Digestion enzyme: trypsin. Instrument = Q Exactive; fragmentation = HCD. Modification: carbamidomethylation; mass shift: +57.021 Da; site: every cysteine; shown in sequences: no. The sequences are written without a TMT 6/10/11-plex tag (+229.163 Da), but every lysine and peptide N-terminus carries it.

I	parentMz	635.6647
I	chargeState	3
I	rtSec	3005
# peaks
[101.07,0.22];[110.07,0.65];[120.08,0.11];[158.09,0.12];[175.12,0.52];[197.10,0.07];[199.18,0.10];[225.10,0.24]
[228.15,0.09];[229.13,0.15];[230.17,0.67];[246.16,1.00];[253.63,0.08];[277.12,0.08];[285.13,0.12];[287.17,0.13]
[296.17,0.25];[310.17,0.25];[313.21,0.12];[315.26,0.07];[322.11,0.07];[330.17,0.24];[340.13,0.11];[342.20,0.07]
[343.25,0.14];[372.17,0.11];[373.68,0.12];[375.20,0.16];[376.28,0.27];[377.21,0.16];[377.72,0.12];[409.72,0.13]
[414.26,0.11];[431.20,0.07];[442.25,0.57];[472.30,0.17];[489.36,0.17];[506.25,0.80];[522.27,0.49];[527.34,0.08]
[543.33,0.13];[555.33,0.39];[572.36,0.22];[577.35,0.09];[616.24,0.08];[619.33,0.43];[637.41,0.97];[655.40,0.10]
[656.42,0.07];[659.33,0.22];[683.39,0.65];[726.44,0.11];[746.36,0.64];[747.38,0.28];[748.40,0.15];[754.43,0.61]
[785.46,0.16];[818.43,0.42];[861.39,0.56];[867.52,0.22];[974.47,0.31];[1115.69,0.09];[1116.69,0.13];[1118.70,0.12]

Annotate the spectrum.
m/z 175.12: y1
m/z 246.16: y2
m/z 375.20: y3
m/z 522.27: y4
m/z 659.33: y5
m/z 330.17: y5++
m/z 746.36: y6
m/z 373.68: y6++
m/z 861.39: y7
m/z 431.20: y7++
m/z 974.47: y8
m/z 377.21: b1
m/z 506.25: b2
m/z 619.33: b3
m/z 747.38: b4
m/z 818.43: b5
m/z 158.09: y1-NH3
m/z 229.13: y2-NH3
m/z 442.25: b2-CH4SO
m/z 555.33: b3-CH4SO
m/z 683.39: b4-CH4SO
m/z 754.43: b5-CH4SO
m/z 867.52: b6-CH4SO
m/z 197.10: internal SH-CO
m/z 225.10: internal SH
m/z 277.12: internal FE
m/z 285.13: internal HF
m/z 322.11: internal DSH-H2O
m/z 340.13: internal DSH
m/z 342.20: internal LID
m/z 372.17: internal SHF
m/z 101.07: immonium Q
m/z 110.07: immonium H
m/z 120.08: immonium F
m/z 230.17: tag ion

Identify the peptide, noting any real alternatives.
1. M[Oxidation]ELQALIDSHFEAR	almost certain, 99%

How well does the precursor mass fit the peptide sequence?
Calculated m/z: 635.6628; error: +3.0 ppm.

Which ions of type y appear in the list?
y1, y2, y3, y4, y5, y6, y7 and y8.

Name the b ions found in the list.
b1, b2, b3, b4 and b5.

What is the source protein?
Troponin T, fast skeletal muscle (Tnnt3, Q9QZ47), residues 83 to 96.